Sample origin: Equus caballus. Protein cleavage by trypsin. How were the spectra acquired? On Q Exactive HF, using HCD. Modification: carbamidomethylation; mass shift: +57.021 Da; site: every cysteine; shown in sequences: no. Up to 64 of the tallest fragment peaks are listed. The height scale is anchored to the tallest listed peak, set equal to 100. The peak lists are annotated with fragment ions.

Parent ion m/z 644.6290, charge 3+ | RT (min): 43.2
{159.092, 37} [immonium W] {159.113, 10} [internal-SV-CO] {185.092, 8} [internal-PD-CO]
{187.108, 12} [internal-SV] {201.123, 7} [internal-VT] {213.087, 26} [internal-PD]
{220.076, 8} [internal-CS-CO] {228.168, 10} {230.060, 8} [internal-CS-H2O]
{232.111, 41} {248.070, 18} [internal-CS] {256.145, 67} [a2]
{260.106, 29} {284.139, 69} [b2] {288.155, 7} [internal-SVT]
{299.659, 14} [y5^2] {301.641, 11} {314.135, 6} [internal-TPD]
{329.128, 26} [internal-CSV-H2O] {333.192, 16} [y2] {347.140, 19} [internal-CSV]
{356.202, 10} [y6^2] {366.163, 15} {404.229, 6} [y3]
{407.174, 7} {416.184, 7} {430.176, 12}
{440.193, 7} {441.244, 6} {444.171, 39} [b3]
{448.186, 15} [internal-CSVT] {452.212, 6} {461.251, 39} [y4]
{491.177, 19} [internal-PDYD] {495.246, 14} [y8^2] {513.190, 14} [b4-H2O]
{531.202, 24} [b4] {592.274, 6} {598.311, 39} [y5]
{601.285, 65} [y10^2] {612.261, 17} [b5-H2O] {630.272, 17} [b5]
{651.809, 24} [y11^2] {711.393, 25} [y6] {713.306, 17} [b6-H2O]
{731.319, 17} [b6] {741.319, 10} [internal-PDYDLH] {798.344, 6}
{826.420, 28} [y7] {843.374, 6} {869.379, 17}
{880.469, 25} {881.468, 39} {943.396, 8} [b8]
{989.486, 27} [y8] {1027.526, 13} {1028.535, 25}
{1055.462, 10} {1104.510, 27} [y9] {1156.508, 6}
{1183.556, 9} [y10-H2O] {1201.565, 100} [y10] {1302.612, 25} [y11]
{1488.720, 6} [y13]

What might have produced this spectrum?
PWCSVTPDYDLHGAWK (confidence 99%)

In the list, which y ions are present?
y2, y3, y4, y5, y6, y7, y8, y9, y10, y11 and y13.

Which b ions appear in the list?
b2, b3, b4, b5, b6 and b8.